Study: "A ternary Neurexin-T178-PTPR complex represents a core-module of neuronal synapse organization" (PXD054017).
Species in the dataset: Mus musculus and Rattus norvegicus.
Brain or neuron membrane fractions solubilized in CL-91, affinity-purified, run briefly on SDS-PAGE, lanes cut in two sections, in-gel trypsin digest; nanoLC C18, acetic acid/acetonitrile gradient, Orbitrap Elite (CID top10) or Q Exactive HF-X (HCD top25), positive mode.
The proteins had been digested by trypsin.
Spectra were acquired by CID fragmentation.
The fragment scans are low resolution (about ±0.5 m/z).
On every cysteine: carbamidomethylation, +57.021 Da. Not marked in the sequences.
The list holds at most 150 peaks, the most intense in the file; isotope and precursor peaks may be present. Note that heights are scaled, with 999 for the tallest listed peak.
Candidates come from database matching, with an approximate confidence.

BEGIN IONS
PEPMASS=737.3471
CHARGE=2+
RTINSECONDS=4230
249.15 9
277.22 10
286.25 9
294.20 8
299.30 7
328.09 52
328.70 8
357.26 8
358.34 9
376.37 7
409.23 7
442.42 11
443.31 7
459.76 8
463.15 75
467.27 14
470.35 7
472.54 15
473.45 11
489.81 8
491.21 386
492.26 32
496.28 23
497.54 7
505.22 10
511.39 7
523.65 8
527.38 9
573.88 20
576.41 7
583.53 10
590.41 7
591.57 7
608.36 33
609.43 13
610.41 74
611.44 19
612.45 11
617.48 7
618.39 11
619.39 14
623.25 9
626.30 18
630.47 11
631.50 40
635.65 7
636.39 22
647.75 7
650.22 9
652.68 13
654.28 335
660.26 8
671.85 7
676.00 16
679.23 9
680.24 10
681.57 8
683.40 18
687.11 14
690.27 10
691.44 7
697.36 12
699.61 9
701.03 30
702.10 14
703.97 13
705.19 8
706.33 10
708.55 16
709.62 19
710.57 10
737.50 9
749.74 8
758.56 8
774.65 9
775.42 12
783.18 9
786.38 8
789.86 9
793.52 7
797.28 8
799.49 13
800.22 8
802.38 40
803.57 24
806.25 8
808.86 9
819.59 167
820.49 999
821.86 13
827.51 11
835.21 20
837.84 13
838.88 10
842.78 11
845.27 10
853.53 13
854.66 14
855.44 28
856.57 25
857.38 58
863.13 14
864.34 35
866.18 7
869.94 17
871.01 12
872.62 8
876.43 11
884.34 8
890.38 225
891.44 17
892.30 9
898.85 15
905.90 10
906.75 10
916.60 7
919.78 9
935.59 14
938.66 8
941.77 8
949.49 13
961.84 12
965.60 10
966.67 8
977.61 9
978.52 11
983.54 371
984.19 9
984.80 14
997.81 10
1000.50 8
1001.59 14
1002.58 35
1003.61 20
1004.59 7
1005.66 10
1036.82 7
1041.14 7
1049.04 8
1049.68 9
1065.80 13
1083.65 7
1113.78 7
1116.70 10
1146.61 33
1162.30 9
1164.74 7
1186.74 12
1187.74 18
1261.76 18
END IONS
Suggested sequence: [+27.9949]-LADYYPINSDFK
How sure: 90%
Alternative assignments: none in contention
Calculated monoisotopic mass: 1472.6824 Da; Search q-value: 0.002; Protein match: Electrogenic sodium bicarbonate cotransporter 1 (Slc4a4, O88343); Protein positions: 607-618; Organism: Mus musculus; Precursor neutral mass: 1472.680 Da; Order not shown by the fragments: L1-A2, P6-I7, S9-K12
Peak assignments: 328.09 (b(3)); 463.15 (a(4)); 491.21 (b(4)); 496.28 (y(4)); 610.41 (y(5)); 611.44 (y(5) M+1); 631.50 (y(10)²⁺); 636.39 (b(5)-H2O); 654.28 (b(5)); 802.38 (y(7)-H2O); 803.57 (y(7)-H2O M+1); 820.49 (y(7)); 864.34 (b(7)); 983.54 (y(8)); 1146.61 (y(9))